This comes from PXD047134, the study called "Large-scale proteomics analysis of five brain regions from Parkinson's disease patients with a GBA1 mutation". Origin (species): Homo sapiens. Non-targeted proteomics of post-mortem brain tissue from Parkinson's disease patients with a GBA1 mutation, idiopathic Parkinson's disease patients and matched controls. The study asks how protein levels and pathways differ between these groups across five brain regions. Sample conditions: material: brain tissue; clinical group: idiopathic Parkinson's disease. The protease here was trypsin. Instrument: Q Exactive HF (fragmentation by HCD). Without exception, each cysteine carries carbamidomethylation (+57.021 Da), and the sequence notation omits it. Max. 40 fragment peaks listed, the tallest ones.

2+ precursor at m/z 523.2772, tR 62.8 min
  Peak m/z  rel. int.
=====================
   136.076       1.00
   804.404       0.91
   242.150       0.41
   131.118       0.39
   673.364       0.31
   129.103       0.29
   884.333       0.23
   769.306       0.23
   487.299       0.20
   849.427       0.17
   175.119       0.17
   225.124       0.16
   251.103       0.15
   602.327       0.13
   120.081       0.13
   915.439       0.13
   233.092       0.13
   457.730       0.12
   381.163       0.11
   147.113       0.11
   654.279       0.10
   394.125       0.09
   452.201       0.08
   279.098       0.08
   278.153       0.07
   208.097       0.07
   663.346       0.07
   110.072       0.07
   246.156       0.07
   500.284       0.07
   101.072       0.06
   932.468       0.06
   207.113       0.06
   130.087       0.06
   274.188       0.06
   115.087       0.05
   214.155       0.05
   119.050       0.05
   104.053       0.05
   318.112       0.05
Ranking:
1. LQMADQIAR (prob. 99%)
Modified residues: none; Chemical formula: C43H76N14O14S; Explained intensity: 42%; Cleavages seen: 7 of 8; Source protein: Calcium-dependent secretion activator 1 (CADPS, Q9ULU8); Residues: 315-323; Taxon: Homo sapiens
Annotation: y1 = 175.119; y2 = 246.156; y4 = 487.299; y5 = 602.327; y6 = 673.364; y7 = 804.404; y8 = 932.468; b2 = 242.150; y8-17 = 915.439; y8-18^2 = 457.730; b2-17 = 225.124; a2 = 214.155; internal MAD = 318.112; imm Q = 101.072; imm M = 104.053